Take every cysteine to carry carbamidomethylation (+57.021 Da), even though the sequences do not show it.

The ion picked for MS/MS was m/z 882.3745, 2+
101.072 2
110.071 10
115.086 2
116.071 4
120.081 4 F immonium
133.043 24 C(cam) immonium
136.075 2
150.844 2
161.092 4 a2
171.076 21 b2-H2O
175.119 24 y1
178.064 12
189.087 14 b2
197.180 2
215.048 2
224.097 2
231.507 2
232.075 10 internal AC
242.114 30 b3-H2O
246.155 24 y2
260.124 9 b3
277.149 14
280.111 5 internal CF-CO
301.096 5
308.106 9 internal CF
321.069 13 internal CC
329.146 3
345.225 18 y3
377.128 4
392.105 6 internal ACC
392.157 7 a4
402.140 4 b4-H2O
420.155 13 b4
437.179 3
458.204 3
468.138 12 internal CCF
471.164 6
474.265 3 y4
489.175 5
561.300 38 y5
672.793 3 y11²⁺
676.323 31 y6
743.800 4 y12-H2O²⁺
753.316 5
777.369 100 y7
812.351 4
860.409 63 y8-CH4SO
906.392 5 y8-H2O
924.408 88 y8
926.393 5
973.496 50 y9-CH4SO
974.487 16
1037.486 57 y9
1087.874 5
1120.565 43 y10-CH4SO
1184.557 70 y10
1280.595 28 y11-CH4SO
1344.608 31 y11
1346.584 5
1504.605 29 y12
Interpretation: TSACCFLM[+15.9949]TDSEVAR
Conf.: confident
Modifications: oxidation on M8; Theoretical neutral mass: 1762.7324 Da; Precursor mass error: +1.1 ppm; Bonds covered: 13 of 14; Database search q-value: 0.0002; Species: Drosophila melanogaster; Order not shown by the fragments: T1-S2

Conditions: The sample derives from Drosophila melanogaster. Conditions of this sample: strain: w1118; material: sperm from seminal vesicles; time: 7 days old; medium: cornmeal medium. The digest was prepared with trypsin. Instrument: Q Exactive.